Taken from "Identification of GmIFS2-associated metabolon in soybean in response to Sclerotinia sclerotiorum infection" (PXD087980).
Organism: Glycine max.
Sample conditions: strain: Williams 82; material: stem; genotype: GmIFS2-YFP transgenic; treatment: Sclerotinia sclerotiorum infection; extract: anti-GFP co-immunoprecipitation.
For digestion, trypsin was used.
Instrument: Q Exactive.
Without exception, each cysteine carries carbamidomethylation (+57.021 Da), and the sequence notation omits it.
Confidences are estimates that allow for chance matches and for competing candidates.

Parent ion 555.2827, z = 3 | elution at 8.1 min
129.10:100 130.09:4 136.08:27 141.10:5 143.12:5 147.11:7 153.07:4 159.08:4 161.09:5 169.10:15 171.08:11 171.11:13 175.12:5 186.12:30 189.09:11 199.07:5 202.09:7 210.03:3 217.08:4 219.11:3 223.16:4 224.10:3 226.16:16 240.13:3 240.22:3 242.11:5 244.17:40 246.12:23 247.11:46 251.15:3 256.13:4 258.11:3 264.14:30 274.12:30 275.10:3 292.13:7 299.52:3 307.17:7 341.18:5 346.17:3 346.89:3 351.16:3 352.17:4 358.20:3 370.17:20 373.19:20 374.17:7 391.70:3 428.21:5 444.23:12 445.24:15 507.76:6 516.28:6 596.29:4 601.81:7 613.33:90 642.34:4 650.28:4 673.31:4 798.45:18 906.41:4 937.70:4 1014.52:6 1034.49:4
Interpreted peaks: 147.11 (y1+ +K), 244.17 (y2+ +P), 358.20 (y3+ +N), 445.24 (y4+ +S), 516.28 (y5+ +A), 613.33 (y6+ +P), 307.17 (y6++), 798.45 (y8+ +GK), 1014.52 (y10+ +SE), 507.76 (y10++), 601.81 (y12++ +ST), 292.13 (b2+ +QY), 129.10 (y1-H2O+), 130.09 (y1-NH3+), 226.16 (y2-H2O+), 341.18 (y3-NH3+), 428.21 (y4-NH3+), 274.12 (b2-H2O+), 275.10 (b2-NH3+), 373.19 (b3-H2O+), 374.17 (b3-NH3+), 444.23 (b4-H2O+), 1034.49 (b10-NH3+), 264.14 (a2+), 141.10 (PA-CO internal), 143.12 (VA-CO internal), 159.08 (AS internal), 161.09 (ST-CO internal), 169.10 (PA internal), 171.08 (ST-H2O internal), 171.11 (VA internal), 186.12 (GK internal), 189.09 (ST internal), 199.07 (SE-H2O internal), 217.08 (SE internal), 256.13 (PAS internal), 370.17 (PASN internal), 136.08 (imm. Y)
Assignment: QYVASTSEGKPASNPK (0.99)
Precursor error: +3.0 ppm
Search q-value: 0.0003
Protein: Acyl-CoA dehydrogenase IBR3 (GLYMA_09G042000, I1L0W9)